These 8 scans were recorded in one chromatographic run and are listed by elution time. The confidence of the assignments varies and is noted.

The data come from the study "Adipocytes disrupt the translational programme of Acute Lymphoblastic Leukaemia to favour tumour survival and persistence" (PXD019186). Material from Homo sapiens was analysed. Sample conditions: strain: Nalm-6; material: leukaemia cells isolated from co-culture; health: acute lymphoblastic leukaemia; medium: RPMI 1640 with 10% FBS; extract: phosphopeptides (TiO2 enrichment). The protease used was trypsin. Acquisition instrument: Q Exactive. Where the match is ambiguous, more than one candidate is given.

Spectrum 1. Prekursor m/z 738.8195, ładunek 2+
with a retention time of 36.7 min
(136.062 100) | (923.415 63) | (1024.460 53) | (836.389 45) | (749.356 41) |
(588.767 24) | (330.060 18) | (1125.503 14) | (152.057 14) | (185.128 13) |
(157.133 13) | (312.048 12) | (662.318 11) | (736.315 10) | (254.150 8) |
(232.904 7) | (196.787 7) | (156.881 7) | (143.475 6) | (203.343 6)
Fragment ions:
  662.318 y6
  749.356 y7 +S
  836.389 y8 +S
  923.415 y9 +S
  1024.460 y10 +T
  1125.503 y11 +T
  185.128 b2 +AL
  254.150 b3-H3PO4
  157.133 a2
First choice: ALS[Phospho]TTSSSTTNGNR (very strong)

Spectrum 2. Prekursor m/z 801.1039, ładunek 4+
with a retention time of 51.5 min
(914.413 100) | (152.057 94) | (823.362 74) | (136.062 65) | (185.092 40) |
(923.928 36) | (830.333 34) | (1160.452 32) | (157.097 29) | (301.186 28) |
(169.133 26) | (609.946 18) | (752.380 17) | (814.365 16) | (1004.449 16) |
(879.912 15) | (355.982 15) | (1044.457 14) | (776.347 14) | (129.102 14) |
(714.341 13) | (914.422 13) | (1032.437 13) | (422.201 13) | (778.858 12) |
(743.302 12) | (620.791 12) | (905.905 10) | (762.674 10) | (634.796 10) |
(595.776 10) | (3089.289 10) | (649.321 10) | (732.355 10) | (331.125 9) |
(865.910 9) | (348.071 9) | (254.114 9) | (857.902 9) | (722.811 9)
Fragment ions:
  301.186 y3 +PGK
  743.302 y7
  830.333 y8 +S
  1160.452 y11 +SNE
  778.858 y15²⁺
  185.092 b2 +SP
  823.362 b17²⁺
  879.912 b18²⁺ +I
  129.102 y1-H2O
  732.355 y8-H3PO4
  254.114 b3-H2O
  814.365 b17-H2O²⁺
  914.413 b19-H2O²⁺
  157.097 a2
  331.125 int SNE
First choice: SPSPSSPAAVNHHSSSDISPVSNESTSSS[Phospho]PGK (weak); else SPSPSSPAAVNHHSSSDISPVSNESTSS[Phospho]SPGK (very weak); else SPSPSSPAAVNHHSSSDISPVSNESTS[Phospho]SSPGK (very weak)
Too few site-determining ions to place the modification firmly.

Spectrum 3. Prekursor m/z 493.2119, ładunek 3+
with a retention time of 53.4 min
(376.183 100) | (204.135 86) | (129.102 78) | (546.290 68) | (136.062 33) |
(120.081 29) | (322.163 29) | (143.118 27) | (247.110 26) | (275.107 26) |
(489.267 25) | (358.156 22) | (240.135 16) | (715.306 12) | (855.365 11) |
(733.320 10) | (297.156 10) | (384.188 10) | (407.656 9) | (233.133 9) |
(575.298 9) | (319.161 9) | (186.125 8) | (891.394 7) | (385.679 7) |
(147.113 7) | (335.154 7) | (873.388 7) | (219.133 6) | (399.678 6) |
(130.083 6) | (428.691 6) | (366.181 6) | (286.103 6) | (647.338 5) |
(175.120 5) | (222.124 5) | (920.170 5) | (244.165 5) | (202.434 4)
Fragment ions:
  147.113 y1 +K
  204.135 y2 +G
  319.161 y3 +D
  376.183 y4 +G
  489.267 y5 +L
  546.290 y6 +G
  647.338 y7 +T
  129.102 y1-H2O
  186.125 y2-H2O
  240.135 b2-H2O
  297.156 b3-H2O
  384.188 b4-H2O
  733.320 b7-H3PO4
  891.394 b9-H3PO4
  120.081 imm. F
First choice: EKGSFS[Phospho]DTGLGDGK (weak); else EKGS[Phospho]FSDTGLGDGK (very weak)
Too few site-determining ions to place the modification firmly.

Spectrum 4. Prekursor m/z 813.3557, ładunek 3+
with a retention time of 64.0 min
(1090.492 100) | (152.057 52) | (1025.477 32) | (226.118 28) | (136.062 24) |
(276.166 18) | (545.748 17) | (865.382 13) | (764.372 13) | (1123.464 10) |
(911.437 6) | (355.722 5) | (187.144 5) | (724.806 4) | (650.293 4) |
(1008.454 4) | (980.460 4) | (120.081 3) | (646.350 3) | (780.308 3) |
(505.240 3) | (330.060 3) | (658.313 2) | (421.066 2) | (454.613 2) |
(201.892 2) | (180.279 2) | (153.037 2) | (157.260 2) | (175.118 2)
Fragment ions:
  175.118 y1 +R
  276.166 y2 +T
  650.293 y5 +MQD
  865.382 y7 +SQ
  1090.492 y9 +PQ
  545.748 y9²⁺
  658.313 y11²⁺ +PQ
  1123.464 b10
  764.372 b8-H3PO4
  911.437 b9-H3PO4
  1025.477 b10-H3PO4
  226.118 int PQ
  120.081 imm. F
First choice: ASLNHS[Phospho]TAFNPQPQSQMQDTR (weak); else AS[Phospho]LNHSTAFNPQPQSQMQDTR (very weak); else ASLNHST[Phospho]AFNPQPQSQMQDTR (very weak)
Too few site-determining ions to place the modification firmly.

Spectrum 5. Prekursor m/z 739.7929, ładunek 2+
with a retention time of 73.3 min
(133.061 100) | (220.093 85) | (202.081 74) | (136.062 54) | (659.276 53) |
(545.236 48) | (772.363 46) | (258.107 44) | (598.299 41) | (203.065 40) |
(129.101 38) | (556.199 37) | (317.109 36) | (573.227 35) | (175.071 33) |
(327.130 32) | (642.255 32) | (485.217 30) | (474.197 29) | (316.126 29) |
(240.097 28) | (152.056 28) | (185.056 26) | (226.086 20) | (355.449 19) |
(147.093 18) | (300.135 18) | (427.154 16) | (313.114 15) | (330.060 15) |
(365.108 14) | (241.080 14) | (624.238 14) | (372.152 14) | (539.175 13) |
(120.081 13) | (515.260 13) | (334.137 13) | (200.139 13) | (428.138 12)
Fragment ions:
  133.061 y1 +N
  220.093 y2 +S
  334.137 y3 +N
  175.071 b2 +SS
  202.081 y2-H2O
  203.065 y2-NH3
  316.126 y3-H2O
  317.109 y3-NH3
  573.227 y5-H2O
  258.107 b3-H3PO4
  372.152 int QEN
  120.081 imm. F
First choice: SST[Phospho]SFANIQENSN (weak); else SSTS[Phospho]FANIQENSN (very weak); else SS[Phospho]TSFANIQENSN (very weak)
Too few site-determining ions to place the modification firmly.

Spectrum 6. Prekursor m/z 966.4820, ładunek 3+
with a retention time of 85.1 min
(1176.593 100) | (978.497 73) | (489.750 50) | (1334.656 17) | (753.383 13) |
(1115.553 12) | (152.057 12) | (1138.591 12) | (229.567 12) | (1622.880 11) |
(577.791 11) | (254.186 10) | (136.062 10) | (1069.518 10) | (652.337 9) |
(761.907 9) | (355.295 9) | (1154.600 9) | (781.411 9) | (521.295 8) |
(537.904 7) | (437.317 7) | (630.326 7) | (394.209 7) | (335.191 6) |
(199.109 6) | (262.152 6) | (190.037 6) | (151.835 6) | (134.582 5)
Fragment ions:
  335.191 y3 +STK
  521.295 y5 +SV
  652.337 y6 +M
  753.383 y7 +T
  978.497 y9 +PQ
  489.750 y9²⁺
  1176.593 y11 +PT
  1334.656 y13 +GT
  630.326 y12-H2O²⁺
  1154.600 b12-H3PO4
  761.907 b16-H3PO4²⁺
  199.109 int PT
First choice: LSVGSVTSRPST[Phospho]PTLGTPTPQTMSVSTK (very weak); else LSVGS[Phospho]VTSRPSTPTLGTPTPQTMSVSTK (very weak); else LS[Phospho]VGSVTSRPSTPTLGTPTPQTMSVSTK (very weak); else LSVGSVTSRPS[Phospho]TPTLGTPTPQTMSVSTK (very weak)
Too few site-determining ions to place the modification firmly.

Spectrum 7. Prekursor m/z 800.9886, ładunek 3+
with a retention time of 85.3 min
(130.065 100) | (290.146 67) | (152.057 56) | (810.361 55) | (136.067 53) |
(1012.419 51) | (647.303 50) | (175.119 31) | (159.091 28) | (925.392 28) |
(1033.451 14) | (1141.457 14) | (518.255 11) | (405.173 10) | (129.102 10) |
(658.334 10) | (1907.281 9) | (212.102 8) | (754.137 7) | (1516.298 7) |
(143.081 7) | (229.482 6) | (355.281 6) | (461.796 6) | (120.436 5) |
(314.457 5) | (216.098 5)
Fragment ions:
  175.119 y1 +R
  290.146 y2 +D
  405.173 y3 +D
  518.255 y4 +I
  647.303 y5 +E
  810.361 y6 +Y
  925.392 y7 +D
  1012.419 y8 +S
  1141.457 y9 +E
  216.098 int NT
  159.091 imm. W
First choice: KNTFTAWS[Phospho]DEESDYEIDDR (weak); else KNTFT[Phospho]AWSDEESDYEIDDR (very weak); else KNT[Phospho]FTAWSDEESDYEIDDR (very weak)
Too few site-determining ions to place the modification firmly.

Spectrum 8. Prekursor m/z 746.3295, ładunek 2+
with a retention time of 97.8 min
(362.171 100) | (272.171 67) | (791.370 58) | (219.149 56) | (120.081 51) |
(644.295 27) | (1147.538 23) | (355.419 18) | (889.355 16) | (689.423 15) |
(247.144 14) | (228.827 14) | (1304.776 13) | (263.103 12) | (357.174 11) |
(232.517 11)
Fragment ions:
  272.171 y2 +PR
  889.355 y7
  247.144 b2 +VF
  362.171 b3 +D
  644.295 y6-H3PO4
  791.370 y7-H3PO4
  1147.538 y10-H3PO4
  219.149 a2
  263.103 int FD
  120.081 imm. F
First choice: VFDLQFSTDS[Phospho]PR (moderate)